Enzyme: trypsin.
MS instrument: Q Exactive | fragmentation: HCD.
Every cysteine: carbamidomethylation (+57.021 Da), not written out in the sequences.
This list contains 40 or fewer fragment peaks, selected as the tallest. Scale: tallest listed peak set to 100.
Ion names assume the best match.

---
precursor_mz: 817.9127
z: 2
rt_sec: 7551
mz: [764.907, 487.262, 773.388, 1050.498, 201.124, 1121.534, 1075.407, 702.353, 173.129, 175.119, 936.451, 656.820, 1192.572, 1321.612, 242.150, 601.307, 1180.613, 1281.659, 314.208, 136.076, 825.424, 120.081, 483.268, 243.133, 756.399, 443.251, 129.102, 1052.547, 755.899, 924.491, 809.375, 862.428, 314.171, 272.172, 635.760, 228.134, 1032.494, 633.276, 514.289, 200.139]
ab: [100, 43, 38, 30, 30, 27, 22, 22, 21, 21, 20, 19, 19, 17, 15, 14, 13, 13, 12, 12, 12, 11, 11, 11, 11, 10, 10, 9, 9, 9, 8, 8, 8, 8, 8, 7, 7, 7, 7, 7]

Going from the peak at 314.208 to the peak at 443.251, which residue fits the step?
For a gap of 129.043, the match is glutamate (E), with residue mass 129.043.

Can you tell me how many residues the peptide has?
Its length is 15 residues.

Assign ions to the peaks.
imm(Y) 136.076, a2 173.129, y1 175.119, b2 201.124, int(IE) 243.133, int(IEA) 314.171, b3 314.208, b4 443.251, y4 487.262, b5 514.289, y5 601.307, y6 702.353, y7 773.388, b8 862.428, y8 936.451, y9-H2O 1032.494, y9 1050.498, y10 1121.534, y11 1192.572, y12 1321.612

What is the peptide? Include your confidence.
SIIEAANYATNPTNR, firm, 99%

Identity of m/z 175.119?
Peak m/z 175.119 -> y1: the last residue (R), charge 1+.

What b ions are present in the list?
b2, b3, b4, b5 and b8.